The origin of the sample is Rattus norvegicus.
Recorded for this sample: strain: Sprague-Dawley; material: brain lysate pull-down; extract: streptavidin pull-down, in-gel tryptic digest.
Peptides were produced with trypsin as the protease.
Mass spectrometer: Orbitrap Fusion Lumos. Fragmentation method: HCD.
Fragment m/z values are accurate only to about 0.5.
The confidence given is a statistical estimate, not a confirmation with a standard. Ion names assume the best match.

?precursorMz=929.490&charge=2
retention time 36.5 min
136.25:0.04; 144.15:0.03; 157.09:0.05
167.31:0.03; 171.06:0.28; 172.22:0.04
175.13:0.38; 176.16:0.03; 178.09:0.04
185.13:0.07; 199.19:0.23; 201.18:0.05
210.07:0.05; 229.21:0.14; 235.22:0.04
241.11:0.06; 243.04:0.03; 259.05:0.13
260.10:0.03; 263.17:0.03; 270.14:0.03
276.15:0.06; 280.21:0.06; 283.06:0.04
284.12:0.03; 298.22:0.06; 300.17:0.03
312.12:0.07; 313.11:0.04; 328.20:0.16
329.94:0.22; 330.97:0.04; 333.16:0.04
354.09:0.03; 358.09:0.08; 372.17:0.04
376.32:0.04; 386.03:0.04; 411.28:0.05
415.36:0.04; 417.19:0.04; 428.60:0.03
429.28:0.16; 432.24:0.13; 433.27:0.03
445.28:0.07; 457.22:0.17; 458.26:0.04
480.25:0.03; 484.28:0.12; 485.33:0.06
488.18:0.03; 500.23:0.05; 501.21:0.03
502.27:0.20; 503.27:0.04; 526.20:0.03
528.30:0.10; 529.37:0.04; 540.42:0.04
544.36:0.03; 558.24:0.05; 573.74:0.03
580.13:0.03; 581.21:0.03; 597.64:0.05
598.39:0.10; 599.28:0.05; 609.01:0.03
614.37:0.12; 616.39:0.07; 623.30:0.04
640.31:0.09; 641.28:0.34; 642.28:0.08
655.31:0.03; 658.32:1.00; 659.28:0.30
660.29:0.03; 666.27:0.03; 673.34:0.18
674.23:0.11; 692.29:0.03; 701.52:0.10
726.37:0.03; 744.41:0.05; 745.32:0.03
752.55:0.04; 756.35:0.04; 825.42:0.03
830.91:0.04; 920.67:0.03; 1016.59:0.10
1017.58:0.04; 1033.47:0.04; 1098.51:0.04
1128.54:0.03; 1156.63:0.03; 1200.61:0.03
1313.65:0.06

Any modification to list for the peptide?
Negative.

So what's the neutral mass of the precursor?
Taking the proton mass 1.00728 off the m/z and then multiplying by 2 gives 1856.965 Da.

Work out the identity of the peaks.
m/z 175.13: y(1)
m/z 432.24: y(3)
m/z 658.32: y(5)
m/z 1033.47: y(8)
m/z 701.52: y(12)^2
m/z 199.19: b(2)
m/z 328.20: b(3)
m/z 457.22: b(4)
m/z 528.30: b(5)
m/z 825.42: b(8)
m/z 1200.61: b(11)
m/z 157.09: y(1)-H2O
m/z 544.36: y(4)-NH3
m/z 640.31: y(5)-H2O
m/z 641.28: y(5)-NH3
m/z 756.35: y(6)-NH3
m/z 1016.59: y(8)-NH3
m/z 1128.54: y(9)-H2O
m/z 1313.65: y(11)-NH3
m/z 171.06: a(2)
m/z 300.17: a(3)
m/z 429.28: a(4)
m/z 500.23: a(5)
m/z 433.27: y(3) isotope
m/z 458.26: b(4) isotope
m/z 529.37: b(5) isotope
m/z 642.28: y(5)-NH3 isotope
m/z 659.28: y(5) isotope
m/z 1017.58: y(8)-NH3 isotope

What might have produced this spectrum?
VVEEAPSIFLDPETRR (99%)

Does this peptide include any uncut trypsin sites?
1, on the C-terminal side of R15.